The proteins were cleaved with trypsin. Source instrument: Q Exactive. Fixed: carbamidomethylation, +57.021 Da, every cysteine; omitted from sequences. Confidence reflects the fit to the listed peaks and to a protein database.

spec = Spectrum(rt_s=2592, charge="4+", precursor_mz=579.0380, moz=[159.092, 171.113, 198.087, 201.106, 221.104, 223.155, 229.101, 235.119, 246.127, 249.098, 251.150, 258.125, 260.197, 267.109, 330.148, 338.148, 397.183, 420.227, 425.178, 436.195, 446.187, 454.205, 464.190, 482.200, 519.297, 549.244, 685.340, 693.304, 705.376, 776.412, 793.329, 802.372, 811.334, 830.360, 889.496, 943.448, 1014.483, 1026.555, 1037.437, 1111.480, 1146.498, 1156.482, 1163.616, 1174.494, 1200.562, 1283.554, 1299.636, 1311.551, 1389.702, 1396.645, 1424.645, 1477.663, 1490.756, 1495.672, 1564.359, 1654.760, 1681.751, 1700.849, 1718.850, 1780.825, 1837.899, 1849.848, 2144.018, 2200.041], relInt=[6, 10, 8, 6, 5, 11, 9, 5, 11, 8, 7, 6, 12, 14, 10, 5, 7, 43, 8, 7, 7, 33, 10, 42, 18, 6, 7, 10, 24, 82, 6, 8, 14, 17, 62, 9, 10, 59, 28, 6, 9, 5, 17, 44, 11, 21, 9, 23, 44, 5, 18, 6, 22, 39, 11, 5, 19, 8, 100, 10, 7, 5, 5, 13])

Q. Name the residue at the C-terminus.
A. Lysine, i.e. K.

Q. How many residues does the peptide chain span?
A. 20 residues in total.

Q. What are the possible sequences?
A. IGSAEHPMTPEHHIAWVCLK
Confidence: confident
Not ruled out: -

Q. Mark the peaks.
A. 1718.850 y14; 776.412 y6; 889.496 y7; 1026.555 y8; 1389.702 y11; 420.227 y3; 705.376 y5; 1490.756 y12; 519.297 y4; 1424.645 b13; 1163.616 y9; 267.109 int(EH); 2200.041 y19; 260.197 y2; 223.155 int(HI-CO); 330.148 int(PMT); 693.304 int(PMTPEH); 171.113 b2; 229.101 int(PM); 249.098 int(EH-H2O); 1700.849 y14-H2O; 425.178 int(SAEH); 251.150 int(HI); 685.340 int(PEHHIA); 1837.899 y15-H2O; 446.187 int(WVC); 258.125 int(AW); 201.106 int(PM-CO); 159.092 immonium W; 235.119 int(HP); 338.148 int(AEH); 1396.645 a13

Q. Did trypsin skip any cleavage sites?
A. It has none.

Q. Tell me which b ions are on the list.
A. b2 and b13.

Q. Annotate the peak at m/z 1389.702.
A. m/z 1389.702 is labelled y11, which refers to the last 11 residues (PEHHIAWVCLK), charge 1+.

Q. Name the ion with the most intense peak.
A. m/z: 1718.850 | Ion: y14 | Description: the last 14 residues (PMTPEHHIAWVCLK), charge 1+